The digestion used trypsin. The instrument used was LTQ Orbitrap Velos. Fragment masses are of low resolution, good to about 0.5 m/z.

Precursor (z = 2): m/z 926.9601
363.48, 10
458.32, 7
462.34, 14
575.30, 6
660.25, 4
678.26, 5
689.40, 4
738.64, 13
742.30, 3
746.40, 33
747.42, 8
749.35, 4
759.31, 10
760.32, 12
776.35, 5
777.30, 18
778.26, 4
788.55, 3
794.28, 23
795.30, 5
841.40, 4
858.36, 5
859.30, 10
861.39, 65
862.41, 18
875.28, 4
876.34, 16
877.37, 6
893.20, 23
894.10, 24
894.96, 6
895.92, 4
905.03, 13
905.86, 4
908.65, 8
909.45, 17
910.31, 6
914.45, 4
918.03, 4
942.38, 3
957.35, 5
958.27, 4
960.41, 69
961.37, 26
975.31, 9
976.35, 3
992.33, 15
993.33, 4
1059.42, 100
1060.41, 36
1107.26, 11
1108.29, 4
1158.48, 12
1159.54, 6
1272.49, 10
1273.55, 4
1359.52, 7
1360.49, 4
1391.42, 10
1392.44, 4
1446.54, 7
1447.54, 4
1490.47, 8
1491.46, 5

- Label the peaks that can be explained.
  y10 1059.42; y9 960.41; y8 861.39; y10 iso1 1060.41; y7 746.40; y9 iso1 961.37; b7 794.28; b8 893.20; y8 iso1 862.41; b7-NH3 777.30; b8-NH3 876.34; b9 992.33; y4 462.34; y11 1158.48; b10 1107.26; y12 1272.49; b13 1391.42; b9-NH3 975.31; y7 iso1 747.42; b14 1490.47; y14 1446.54; y13 1359.52; y5 575.30; y11 iso1 1159.54; b8-NH3 iso1 877.37; b6-NH3 678.26; b7-H2O 776.35; b7 iso1 795.30; b14 iso1 1491.46; b9 iso1 993.33; y13 iso1 1360.49; b8-H2O 875.28; y6 689.40; precursor-H2O 2+ 918.03; y14 iso1 1447.54; y12 iso1 1273.55; b13 iso1 1392.44; b10 iso1 1108.29; b7-NH3 iso1 778.26; b9-NH3 iso1 976.35; y15 2+ 788.55; y9-H2O 942.38

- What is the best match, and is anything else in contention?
  YNESSNVVVDGNIVTSR
Match probability: 99%

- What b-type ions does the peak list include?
  b7, b8, b9, b10, b13 and b14.

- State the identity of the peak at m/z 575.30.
  m/z: 575.30 | Ion: y5 | Description: the last 5 residues (IVTSR), charge 1+

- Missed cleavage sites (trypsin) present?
  None present.